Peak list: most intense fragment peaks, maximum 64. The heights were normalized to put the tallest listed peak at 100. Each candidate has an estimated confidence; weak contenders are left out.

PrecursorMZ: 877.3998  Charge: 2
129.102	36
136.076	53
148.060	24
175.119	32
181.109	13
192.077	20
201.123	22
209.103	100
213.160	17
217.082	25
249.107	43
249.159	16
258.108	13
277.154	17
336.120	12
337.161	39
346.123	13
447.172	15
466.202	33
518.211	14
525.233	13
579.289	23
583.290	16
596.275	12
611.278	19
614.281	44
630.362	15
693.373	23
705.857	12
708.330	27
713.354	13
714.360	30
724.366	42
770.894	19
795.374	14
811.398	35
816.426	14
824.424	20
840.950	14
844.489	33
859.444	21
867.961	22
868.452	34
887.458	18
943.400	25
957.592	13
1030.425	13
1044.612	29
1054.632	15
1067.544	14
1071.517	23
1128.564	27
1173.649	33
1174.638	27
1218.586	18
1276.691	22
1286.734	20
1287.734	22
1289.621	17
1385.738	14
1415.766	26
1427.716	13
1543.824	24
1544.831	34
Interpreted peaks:
148.060: y(1) +E
249.107: y(2) +T
943.400: y(8)
1030.425: y(9) +S
611.278: b(5)
724.366: b(6) +I
811.398: b(7) +S
1071.517: b(9) +PY
1218.586: b(10) +F
1289.621: b(11) +A
346.123: y(3)-H2O
447.172: y(4)-H2O
518.211: y(5)-H2O
795.374: b(14)-NH3 2+
583.290: a(5)
136.076: imm. Y
Possible identities:
- FDKGYISPYFATDTE (prob. 99%)
PTMs: none | Molecular formula: C82H112N16O27 | Precursor mass error: -1.8 ppm | Cleavages seen: 8 of 14 | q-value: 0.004 | Observed mass: 1752.785 Da | Stretches of unproven order: F1-Y5, P8-Y9, T12-D13

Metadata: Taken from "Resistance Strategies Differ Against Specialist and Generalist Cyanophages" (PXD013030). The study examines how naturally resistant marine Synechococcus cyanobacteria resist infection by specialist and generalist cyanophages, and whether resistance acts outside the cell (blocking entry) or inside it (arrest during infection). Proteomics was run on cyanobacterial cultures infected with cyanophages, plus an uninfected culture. Sample conditions: organism: Synechococcus; treatment: cyanophage infection. Proteins were subjected to digestion with trypsin. Mass spectrometer: Q Exactive. Fragmentation method: HCD.